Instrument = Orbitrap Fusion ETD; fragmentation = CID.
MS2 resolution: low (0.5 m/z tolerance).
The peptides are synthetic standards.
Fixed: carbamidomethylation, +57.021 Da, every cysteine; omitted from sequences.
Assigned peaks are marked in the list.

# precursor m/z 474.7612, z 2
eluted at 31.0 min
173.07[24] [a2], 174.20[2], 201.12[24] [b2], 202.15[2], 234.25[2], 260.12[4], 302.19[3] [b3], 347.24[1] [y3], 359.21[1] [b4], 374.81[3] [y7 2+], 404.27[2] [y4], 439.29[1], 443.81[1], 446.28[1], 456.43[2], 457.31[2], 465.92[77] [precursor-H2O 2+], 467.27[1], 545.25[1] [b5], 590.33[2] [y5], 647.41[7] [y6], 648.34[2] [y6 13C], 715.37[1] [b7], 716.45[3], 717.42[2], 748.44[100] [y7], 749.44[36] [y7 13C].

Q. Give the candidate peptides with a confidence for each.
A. TVTGWGLSK, 99%

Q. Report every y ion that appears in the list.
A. y3, y4, y5, y6 and y7.

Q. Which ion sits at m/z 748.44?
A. m/z 748.44: y7, the last 7 residues (TGWGLSK), charge 1+.